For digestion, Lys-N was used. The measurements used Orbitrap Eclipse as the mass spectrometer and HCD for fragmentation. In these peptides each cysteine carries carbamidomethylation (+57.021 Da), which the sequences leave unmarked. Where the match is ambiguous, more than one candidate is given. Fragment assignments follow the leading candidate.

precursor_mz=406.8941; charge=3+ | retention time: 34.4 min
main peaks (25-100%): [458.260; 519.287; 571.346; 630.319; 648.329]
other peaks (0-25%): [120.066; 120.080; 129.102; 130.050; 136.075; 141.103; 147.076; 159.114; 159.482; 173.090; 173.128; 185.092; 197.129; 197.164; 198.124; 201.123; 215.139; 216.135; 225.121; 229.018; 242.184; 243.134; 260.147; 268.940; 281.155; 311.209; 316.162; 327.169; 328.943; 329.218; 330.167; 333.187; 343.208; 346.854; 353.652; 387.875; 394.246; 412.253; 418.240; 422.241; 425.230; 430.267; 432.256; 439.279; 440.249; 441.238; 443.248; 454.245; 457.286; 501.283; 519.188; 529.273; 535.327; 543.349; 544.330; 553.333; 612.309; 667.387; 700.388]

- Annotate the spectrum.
  - y1, 120.066
- y3, 333.187
- y4, 432.256
- y5, 519.287
- y5++, 260.147
- y6, 648.329
- b2, 216.135
- b3, 329.218
- b4, 458.260
- b5, 571.346
- b6, 700.388
- y3-NH3, 316.162
- y5-H2O, 501.283
- y6-H2O, 630.319
- b2-H2O, 198.124
- b3-H2O, 311.209
- b4-H2O, 440.249
- b4-NH3, 441.238
- b5-H2O, 553.333
- a4, 430.267
- a5, 543.349
- internal SI-CO, 173.128
- internal SI, 201.123
- internal IE-CO, 215.139
- internal IE-H2O, 225.121
- internal IE, 243.134
- internal SIE, 330.167
- internal SVR, 343.208
- internal SIEL, 443.248

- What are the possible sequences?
  KSIELESVRGT
Confidence: almost certain

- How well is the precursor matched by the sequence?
  Calculated m/z: 406.8945; error: -0.9 ppm.

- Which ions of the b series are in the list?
  b2, b3, b4, b5 and b6.